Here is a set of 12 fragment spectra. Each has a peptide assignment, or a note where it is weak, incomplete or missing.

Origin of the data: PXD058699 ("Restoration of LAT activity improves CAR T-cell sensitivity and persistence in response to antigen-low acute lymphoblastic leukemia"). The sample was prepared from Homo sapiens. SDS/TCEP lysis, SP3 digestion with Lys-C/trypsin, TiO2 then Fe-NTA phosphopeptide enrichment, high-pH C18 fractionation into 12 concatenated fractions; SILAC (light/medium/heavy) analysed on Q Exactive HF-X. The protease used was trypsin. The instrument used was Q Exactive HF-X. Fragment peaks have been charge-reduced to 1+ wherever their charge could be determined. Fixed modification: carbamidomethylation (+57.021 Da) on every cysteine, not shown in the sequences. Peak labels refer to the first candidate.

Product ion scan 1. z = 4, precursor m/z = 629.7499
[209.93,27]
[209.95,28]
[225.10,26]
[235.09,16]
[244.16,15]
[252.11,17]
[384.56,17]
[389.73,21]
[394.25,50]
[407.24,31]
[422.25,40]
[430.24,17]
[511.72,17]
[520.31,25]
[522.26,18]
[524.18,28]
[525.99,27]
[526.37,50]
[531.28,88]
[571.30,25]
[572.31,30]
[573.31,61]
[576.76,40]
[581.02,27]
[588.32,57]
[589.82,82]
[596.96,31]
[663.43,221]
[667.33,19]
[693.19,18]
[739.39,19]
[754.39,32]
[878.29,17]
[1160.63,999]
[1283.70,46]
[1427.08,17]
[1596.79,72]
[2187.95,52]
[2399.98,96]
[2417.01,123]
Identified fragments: 663.43 -> y5; 1596.79 -> y13-H3PO4; 2187.95 -> y18-H3PO4; 394.25 -> y3; 526.37 -> y4; 1283.70 -> y10; 524.18 -> b5-H3PO4; 520.31 -> y8²⁺; 389.73 -> y6²⁺; 693.19 -> b6; 878.29 -> b15-H3PO4²⁺
Assignment: DDS[+79.9663]HSAEDS[+79.9663]EDEK[+4.0251]EDHK[+4.0251]NVR[+6.0201]
Chance of being right: 55%
Lower-ranked matches: DDSHS[+79.9663]AEDS[+79.9663]EDEK[+4.0251]EDHK[+4.0251]NVR[+6.0201] - 40%

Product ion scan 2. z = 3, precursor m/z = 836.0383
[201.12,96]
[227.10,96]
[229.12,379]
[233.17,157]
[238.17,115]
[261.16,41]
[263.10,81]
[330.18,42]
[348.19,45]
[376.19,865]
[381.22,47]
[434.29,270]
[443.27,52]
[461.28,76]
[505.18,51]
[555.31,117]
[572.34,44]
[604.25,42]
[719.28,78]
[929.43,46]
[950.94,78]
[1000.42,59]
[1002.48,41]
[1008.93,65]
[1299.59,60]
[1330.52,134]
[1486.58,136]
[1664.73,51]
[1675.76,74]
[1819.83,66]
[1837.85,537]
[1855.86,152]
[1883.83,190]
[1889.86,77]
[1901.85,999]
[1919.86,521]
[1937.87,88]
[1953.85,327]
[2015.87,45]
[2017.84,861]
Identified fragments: 376.19 -> b3; 2017.84 -> y17; 1919.86 -> y17-H3PO4; 229.12 -> b2; 1953.85 -> y17-CH4SO; 434.29 -> y4; 233.17 -> int FL-CO; 238.17 -> y2; 201.12 -> a2; 227.10 -> int PE; 263.10 -> int DF; 719.28 -> int PEMM[+15.9949]VD; 1000.42 -> y17-H2O²⁺; 505.18 -> int PEMM[+15.9949]; 348.19 -> a3; 604.25 -> int PEMM[+15.9949]V; 261.16 -> int FL; 1002.48 -> y9
Assignment: LDFLPEMM[+15.9949]VDHCSLNSS[+79.9663]PVSK[+4.0251]
Chance of being right: 35%
Lower-ranked matches: LDFLPEM[+15.9949]MVDHCSLNSS[+79.9663]PVSK[+4.0251] - 30%; LDFLPEMM[+15.9949]VDHCSLNS[+79.9663]SPVSK[+4.0251] - 15%; LDFLPEMM[+15.9949]VDHCS[+79.9663]LNSSPVSK[+4.0251] - 5%

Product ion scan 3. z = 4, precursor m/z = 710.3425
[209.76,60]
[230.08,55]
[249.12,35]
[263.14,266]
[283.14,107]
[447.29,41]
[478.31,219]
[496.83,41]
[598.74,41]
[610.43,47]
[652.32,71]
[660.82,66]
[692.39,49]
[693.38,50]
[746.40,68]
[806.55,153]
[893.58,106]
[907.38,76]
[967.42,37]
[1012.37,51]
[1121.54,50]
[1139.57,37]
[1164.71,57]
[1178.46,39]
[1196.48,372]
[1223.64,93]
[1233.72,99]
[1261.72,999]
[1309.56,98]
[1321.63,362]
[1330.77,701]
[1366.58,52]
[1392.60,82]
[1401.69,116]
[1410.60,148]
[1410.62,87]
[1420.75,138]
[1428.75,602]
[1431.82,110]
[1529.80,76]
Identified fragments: 1330.77 -> y13-H3PO4; 1428.75 -> y13; 1196.48 -> b10; 478.31 -> y4; 806.55 -> y7; 1410.60 -> b12; 1431.82 -> y14-H3PO4; 893.58 -> y8; 1233.72 -> y12-H3PO4; 1309.56 -> b11; 1392.60 -> b12-H2O; 907.38 -> b7; 1529.80 -> y14; 1164.71 -> y11; 230.08 -> b2; 610.43 -> y5; 447.29 -> y8²⁺; 598.74 -> b10²⁺; 496.83 -> y9²⁺; 1178.46 -> b10-H2O
Assignment: DNEER[+6.0201]EQSSDLTPS[+79.9663]GDVSPVK[+4.0251]PLSR[+6.0201]
Chance of being right: 98%

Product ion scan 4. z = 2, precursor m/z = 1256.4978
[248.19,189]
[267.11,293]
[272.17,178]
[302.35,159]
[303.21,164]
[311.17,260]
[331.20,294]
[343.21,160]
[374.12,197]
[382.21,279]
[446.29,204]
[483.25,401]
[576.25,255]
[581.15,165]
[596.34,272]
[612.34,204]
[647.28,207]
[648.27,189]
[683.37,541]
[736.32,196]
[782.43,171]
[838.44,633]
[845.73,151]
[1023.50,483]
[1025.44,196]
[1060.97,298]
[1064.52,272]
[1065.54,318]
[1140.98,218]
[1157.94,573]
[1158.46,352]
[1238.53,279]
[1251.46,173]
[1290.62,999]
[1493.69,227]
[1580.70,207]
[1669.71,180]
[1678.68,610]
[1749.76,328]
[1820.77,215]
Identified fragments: 1678.68 -> y16-H3PO4; 683.37 -> y6; 1023.50 -> y10-H3PO4; 483.25 -> y4; 1749.76 -> y17-H3PO4; 382.21 -> y3; 596.34 -> y5; 311.17 -> y2; 576.25 -> b6-H2O; 1820.77 -> y18-H3PO4; 647.28 -> b7-H2O; 1025.44 -> y20-H3PO4²⁺; 736.32 -> b8; 648.27 -> b7-NH3; 782.43 -> y7
Assignment: GGSYTQAASS[+79.9663]DSAQGS[+79.9663]DVSLTACK[+4.0251]
Chance of being right: 45%
Lower-ranked matches: GGSYTQAASSDS[+79.9663]AQGS[+79.9663]DVSLTACK[+4.0251] - 35%; GGSYTQAAS[+79.9663]SDSAQGS[+79.9663]DVSLTACK[+4.0251] - 10%

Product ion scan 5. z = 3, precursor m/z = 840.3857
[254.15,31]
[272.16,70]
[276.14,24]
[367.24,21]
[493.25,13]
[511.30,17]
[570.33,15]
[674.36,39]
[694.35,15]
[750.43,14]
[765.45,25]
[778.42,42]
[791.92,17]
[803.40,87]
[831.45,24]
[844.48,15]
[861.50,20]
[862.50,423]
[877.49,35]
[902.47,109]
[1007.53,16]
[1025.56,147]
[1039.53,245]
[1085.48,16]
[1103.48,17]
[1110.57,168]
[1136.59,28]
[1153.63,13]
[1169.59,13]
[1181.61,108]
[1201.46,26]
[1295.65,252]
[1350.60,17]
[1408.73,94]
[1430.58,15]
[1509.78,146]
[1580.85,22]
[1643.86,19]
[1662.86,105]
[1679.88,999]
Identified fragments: 862.50 -> y8; 1025.56 -> y9; 272.16 -> int ATV; 254.15 -> int ATV-H2O; 1136.59 -> y10-NH3; 1201.46 -> b11-H2O; 765.45 -> y7; 1007.53 -> y9-H2O; 694.35 -> y12²⁺; 844.48 -> y8-H2O; 1153.63 -> y10; 493.25 -> b5
Assignment: EK[+4.0251]GSSS[+79.9663]VDEESFQYPSQQATVK[+4.0251]
Chance of being right: 50%
Lower-ranked matches: EK[+4.0251]GS[+79.9663]SSVDEESFQYPSQQATVK[+4.0251] - 15%; EK[+4.0251]GSS[+79.9663]SVDEESFQYPSQQATVK[+4.0251] - 10%; EK[+4.0251]GSSSVDEES[+79.9663]FQYPSQQATVK[+4.0251] - 10%

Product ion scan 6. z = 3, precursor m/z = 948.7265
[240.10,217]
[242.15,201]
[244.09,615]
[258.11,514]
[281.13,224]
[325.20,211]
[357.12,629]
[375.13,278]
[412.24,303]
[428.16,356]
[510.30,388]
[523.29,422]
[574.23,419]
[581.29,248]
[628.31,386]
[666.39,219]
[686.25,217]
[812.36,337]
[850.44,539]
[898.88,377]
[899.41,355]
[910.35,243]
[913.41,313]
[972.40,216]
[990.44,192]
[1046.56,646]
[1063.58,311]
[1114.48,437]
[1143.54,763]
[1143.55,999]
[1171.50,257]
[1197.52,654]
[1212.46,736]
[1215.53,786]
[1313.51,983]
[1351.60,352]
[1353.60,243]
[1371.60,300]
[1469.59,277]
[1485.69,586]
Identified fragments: 1313.51 -> y12; 1215.53 -> y12-H3PO4; 1212.46 -> y11; 357.12 -> b3-H2O; 244.09 -> b2; 258.11 -> int QE; 1114.48 -> y11-H3PO4; 574.23 -> b5; 628.31 -> y6; 428.16 -> b4-H2O; 812.36 -> y8-H3PO4; 913.41 -> y9-H3PO4; 412.24 -> y4; 1371.60 -> y14-H3PO4; 375.13 -> b3; 1469.59 -> y14; 240.10 -> int QE-H2O; 686.25 -> b6-NH3; 972.40 -> b9-H2O; 325.20 -> y3; 242.15 -> int IQ
Assignment: ENMAQESSIQEQGVTSNTS[+79.9663]DSESSSK[+4.0251]
Chance of being right: 80%
Lower-ranked matches: ENMAQESSIQEQGVTSNT[+79.9663]SDSESSSK[+4.0251] - 5%

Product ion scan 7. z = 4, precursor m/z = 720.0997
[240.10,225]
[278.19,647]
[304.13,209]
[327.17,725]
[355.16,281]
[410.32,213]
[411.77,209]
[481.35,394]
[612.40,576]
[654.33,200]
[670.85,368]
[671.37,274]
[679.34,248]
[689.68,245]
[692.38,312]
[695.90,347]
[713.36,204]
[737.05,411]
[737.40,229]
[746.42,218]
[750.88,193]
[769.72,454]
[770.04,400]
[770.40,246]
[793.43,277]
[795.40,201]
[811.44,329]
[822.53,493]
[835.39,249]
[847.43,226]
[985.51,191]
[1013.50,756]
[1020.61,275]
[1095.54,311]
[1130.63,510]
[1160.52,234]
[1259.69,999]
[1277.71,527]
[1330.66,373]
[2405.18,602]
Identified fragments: 1013.50 -> b10; 278.19 -> y2; 612.40 -> y5; 1277.71 -> y11-H3PO4; 822.53 -> y7; 481.35 -> y4; 695.90 -> y12-H3PO4²⁺; 811.44 -> b8; 692.38 -> b7-H2O; 793.43 -> b8-H2O; 1020.61 -> y9-H3PO4; 679.34 -> y11-H2O²⁺; 1160.52 -> b11; 746.42 -> y13-H3PO4²⁺; 410.32 -> y3; 411.77 -> y7²⁺; 795.40 -> y13²⁺; 985.51 -> a10
Assignment: SVISHSVTSDM[+15.9949]QTIEQES[+79.9663]PIMAK[+4.0251]PR[+6.0201]
Chance of being right: 99%

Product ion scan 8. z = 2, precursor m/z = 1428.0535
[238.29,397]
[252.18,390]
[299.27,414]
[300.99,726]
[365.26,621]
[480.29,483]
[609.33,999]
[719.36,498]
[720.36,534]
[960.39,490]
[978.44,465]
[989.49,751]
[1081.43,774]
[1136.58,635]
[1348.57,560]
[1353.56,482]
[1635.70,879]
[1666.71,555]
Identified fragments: 609.33 -> y5; 1635.70 -> y14-H3PO4; 365.26 -> y3; 1348.57 -> y11-H3PO4; 480.29 -> y4; 252.18 -> y2
Assignment: TLEEEEMMEGETNFS[+79.9663]S[+79.9663]EIEDLAR[+6.0201]
Chance of being right: 35%

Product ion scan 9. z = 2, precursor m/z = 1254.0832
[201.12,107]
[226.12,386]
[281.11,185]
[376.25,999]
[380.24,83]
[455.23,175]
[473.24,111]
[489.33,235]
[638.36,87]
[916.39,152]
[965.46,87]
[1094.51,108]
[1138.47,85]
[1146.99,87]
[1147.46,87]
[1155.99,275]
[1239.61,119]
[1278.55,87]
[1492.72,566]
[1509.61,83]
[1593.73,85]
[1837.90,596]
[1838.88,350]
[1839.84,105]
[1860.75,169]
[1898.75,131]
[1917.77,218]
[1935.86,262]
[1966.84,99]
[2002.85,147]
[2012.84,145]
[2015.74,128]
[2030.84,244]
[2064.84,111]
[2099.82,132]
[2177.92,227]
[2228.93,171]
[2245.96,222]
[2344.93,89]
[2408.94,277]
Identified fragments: 1837.90 -> y17-H3PO4; 1492.72 -> y14-H3PO4; 226.12 -> b3-H2O; 1935.86 -> y17; 455.23 -> b6-H2O; 916.39 -> y8; 1239.61 -> y11; 473.24 -> b6
Assignment: GVSASAVPFTPSS[+79.9663]PLLSCSQEGSR[+6.0201]
Chance of being right: 45%
Lower-ranked matches: GVSASAVPFTPS[+79.9663]SPLLSCSQEGSR[+6.0201] - 15%

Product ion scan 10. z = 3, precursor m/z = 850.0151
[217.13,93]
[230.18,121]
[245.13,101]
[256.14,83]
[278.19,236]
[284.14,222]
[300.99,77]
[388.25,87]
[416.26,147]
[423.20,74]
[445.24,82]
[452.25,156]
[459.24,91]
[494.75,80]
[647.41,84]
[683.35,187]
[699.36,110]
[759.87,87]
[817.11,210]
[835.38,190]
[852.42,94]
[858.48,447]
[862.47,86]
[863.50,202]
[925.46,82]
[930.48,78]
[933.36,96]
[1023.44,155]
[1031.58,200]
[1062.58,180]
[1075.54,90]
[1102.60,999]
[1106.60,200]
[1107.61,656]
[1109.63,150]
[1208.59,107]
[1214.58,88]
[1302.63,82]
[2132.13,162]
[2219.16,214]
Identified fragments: 835.38 -> y8-H3PO4; 683.35 -> b6; 452.25 -> y4; 933.36 -> y8; 459.24 -> b8²⁺; 1075.54 -> b10; 388.25 -> y4-CH4SO; 1302.63 -> b13-H2O; 494.75 -> b9²⁺; 423.20 -> b4
Assignment: DGLHFLPHASSSAQS[+79.9663]PCGS[+79.9663]PGM[+15.9949]K[+4.0251]
Chance of being right: 80%

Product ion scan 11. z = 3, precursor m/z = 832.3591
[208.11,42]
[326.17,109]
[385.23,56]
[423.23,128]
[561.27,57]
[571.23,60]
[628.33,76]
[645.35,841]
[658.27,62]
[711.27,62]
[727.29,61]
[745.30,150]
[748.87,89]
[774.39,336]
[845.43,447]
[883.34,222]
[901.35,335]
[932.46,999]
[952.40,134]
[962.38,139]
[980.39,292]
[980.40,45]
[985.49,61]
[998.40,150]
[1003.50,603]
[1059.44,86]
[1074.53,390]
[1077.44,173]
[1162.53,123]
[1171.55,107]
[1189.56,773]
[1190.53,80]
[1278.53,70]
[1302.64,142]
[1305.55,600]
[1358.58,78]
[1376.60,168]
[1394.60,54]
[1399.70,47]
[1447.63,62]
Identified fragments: 932.46 -> y8; 645.35 -> y5; 1189.56 -> y11; 1003.50 -> y9; 845.43 -> y7; 1074.53 -> y10; 774.39 -> y6; 901.35 -> b9-H3PO4; 998.40 -> b10-H3PO4; 745.30 -> b7; 1302.64 -> y12; 423.23 -> int PPID; 326.17 -> int PID; 1171.55 -> y11-H2O; 748.87 -> y14²⁺; 628.33 -> y5-NH3; 711.27 -> b13²⁺; 658.27 -> b6; 985.49 -> y9-H2O; 727.29 -> b7-H2O; 571.23 -> b5; 385.23 -> y3; 1394.60 -> b14-H3PO4; 1399.70 -> y13
Assignment: TATCHSSSS[+79.9663]PPIDAASAEPYGFR[+6.0201]
Chance of being right: 70%
Lower-ranked matches: TATCHSSS[+79.9663]SPPIDAASAEPYGFR[+6.0201] - 25%

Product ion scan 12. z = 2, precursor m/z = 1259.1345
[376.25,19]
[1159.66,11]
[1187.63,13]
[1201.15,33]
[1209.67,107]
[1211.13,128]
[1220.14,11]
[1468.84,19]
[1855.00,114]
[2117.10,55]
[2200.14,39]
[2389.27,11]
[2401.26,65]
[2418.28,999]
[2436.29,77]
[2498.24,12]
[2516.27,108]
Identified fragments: 1855.00 -> y15; 2117.10 -> y17; 2200.14 -> y18-H2O; 1468.84 -> y12; 1159.66 -> y10
Assignment: S[+79.9663]K[+4.0251]TFDWAEFR[+6.0201]PIQQALAQER[+6.0201]
Chance of being right: 30%
Lower-ranked matches: SK[+4.0251]T[+79.9663]FDWAEFR[+6.0201]PIQQALAQER[+6.0201] - 25%